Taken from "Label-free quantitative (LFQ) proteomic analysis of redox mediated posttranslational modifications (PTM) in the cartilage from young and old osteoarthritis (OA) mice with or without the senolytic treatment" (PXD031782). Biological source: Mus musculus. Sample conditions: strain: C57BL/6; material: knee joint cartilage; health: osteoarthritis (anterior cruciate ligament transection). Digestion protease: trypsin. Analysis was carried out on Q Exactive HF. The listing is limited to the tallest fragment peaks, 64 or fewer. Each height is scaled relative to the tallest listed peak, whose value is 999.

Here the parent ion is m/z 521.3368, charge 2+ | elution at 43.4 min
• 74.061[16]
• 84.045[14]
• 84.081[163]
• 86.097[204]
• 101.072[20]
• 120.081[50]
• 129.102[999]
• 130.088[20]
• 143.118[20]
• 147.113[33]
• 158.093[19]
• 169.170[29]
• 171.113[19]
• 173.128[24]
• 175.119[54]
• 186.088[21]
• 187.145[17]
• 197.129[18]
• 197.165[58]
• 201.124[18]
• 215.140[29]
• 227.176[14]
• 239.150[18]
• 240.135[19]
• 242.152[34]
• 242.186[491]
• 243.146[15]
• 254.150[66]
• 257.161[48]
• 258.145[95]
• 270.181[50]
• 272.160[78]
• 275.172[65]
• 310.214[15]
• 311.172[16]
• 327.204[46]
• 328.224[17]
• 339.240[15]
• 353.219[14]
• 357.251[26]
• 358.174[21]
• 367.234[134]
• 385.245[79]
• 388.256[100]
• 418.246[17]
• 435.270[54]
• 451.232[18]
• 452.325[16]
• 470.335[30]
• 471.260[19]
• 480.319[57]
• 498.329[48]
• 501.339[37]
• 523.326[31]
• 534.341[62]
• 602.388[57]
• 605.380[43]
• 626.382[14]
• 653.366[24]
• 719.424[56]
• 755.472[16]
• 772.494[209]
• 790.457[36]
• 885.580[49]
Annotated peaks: 74.061 = imm(T), 84.045 = imm(Q-NH3), 84.081 = imm(K-NH3), 86.097 = imm(L/I), 101.072 = imm(Q), 129.102 = a1, 130.088 = y1-NH3, 143.118 = int. LG-CO, 147.113 = y1, 171.113 = int. LG, 187.145 = int. LT-CO, 197.129 = int. LT-H2O, 215.140 = int. LT, 227.176 = int. LL, 242.152 = int. LQ, 242.186 = a2, 254.150 = int. GLT-H2O, 257.161 = y2-H2O, 258.145 = y2-NH3, 270.181 = b2, 272.160 = int. GLT, 275.172 = y2, 310.214 = int. LTL-H2O, 327.204 = b3, 328.224 = int. LTL, 385.245 = int. LGLT, 388.256 = y3, 501.339 = y4, 523.326 = b5-H2O, 602.388 = y5, 755.472 = y7-NH3, 772.494 = y7, 885.580 = y8
Match: [Carbamidomethyl]-VLGLTLLQK
Estimated confidence: 90%
Lower-ranked matches: none
Mods: carbamidomethylation on the N-terminus | Error: -0.3 ppm | Intensity explained: 75% | Bonds covered: 8 of 8 | From protein: Lactoylglutathione lyase (Glo1, Q9CPU0) | Residues: 52-60 | Measured neutral mass: 1040.659 Da | Residues the ladder does not order: none